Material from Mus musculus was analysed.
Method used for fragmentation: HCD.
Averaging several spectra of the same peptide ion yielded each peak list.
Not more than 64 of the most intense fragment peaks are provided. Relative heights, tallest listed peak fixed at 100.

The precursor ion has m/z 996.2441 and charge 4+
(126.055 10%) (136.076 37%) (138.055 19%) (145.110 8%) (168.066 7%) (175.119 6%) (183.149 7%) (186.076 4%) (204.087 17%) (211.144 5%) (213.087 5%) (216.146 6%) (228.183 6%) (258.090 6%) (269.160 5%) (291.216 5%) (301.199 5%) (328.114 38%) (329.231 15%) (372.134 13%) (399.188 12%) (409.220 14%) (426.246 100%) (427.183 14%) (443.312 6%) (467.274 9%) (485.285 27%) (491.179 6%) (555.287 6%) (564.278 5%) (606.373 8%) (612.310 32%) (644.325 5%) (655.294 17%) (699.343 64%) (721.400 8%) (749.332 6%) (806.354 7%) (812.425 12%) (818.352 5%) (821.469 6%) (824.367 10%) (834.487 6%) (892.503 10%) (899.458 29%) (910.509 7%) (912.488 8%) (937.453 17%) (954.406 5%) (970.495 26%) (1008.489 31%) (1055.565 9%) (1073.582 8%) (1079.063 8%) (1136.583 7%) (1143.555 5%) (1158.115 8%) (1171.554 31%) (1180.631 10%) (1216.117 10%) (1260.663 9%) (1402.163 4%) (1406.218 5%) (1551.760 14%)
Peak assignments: [(175.119, "y1"), (426.246, "y4"), (555.287, "y5"), (612.310, "y6"), (699.343, "y7"), (812.425, "y8"), (899.458, "y9"), (970.495, "y10"), (1180.631, "y12"), (1551.760, "y15"), (912.488, "y16^2"), (1079.063, "y19^2"), (1136.583, "y20^2"), (1406.218, "y25^2"), (216.146, "b1"), (329.231, "b2"), (824.367, "b7"), (937.453, "b8"), (1008.489, "b9"), (1171.554, "b10"), (1216.117, "b20^2"), (409.220, "y4-NH3"), (485.285, "b4-H3PO4"), (749.332, "b6-H2O"), (806.354, "b7-H2O"), (910.509, "b9-H3PO4"), (1073.582, "b10-H3PO4"), (1143.555, "a10"), (183.149, "int(PL-CO)"), (211.144, "int(PL)"), (213.087, "int(PD)"), (258.090, "int(PC[+57.0215])"), (328.114, "int(PDD)"), (372.134, "int(PC[+57.0215]N)"), (427.183, "int(PDDV)"), (443.312, "int(GLK[+144.1021])"), (491.179, "int(YPDD)"), (606.373, "int(YGLK[+144.1021])"), (644.325, "int(K[+144.1021]PC[+57.0215]N)"), (655.294, "int(PDDVLD)"), (136.076, "imm Y"), (145.110, "intact tag")]
Putative IDs:
* [+144.1021]-AISS[+79.9663]PSGLAYPDDVLDYGLK[+144.1021]PC[+57.0215]NPLASLSGEPPGR (prob. 0.75)
* [+144.1021]-AIS[+79.9663]SPSGLAYPDDVLDYGLK[+144.1021]PC[+57.0215]NPLASLSGEPPGR (prob. 0.25)
The fragments leave the site open.
Protein's organism: Mus musculus